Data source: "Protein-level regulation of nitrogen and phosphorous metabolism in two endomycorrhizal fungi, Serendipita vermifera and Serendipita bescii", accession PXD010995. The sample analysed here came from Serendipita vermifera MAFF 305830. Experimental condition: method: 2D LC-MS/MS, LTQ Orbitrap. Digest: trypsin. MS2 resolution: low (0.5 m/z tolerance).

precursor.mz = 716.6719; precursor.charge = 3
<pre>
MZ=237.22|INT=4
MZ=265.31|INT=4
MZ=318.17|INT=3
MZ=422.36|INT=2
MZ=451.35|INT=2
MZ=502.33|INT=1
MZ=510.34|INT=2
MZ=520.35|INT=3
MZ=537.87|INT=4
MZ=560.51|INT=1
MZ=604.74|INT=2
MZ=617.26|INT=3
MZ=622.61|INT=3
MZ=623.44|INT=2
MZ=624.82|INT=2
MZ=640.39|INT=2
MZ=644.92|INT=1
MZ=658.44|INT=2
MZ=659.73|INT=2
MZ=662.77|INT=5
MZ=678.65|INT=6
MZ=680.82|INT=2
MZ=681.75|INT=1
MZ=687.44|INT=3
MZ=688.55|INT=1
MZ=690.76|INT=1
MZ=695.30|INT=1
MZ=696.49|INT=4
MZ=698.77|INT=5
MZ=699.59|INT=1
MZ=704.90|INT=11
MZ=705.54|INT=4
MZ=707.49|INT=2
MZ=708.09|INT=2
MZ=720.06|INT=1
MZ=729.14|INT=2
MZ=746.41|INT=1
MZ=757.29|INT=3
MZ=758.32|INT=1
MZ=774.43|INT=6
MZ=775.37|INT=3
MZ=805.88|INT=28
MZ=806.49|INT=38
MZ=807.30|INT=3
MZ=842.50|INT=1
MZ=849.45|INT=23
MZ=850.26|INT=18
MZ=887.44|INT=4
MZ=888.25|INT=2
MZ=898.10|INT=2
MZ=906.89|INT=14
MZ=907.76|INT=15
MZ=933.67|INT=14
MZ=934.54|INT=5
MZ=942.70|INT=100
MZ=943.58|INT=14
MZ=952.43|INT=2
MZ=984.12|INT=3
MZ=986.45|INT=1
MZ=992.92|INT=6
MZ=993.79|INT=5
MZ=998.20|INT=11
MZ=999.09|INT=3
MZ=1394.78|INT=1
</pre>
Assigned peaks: none
Hits: no reliable match
Measured neutral mass: 2146.994 Da